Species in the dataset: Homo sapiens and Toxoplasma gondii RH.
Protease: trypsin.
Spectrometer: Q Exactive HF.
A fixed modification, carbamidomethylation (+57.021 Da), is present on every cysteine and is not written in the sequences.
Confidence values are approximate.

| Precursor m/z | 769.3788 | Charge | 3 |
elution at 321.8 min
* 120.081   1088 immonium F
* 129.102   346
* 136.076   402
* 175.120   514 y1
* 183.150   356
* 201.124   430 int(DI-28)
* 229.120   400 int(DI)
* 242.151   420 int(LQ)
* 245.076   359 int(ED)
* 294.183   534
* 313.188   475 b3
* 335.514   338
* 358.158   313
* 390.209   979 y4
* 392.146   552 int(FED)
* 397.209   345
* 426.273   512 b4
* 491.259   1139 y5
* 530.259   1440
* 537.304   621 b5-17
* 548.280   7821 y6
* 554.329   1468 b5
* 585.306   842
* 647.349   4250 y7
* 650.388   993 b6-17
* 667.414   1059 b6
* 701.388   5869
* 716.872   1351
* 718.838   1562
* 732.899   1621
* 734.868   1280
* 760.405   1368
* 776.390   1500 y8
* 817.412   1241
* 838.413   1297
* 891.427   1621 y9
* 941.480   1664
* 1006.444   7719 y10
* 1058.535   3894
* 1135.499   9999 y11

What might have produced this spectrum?
QALLQIFEDIEDDEVGTSAGR
Chance of being right: 99%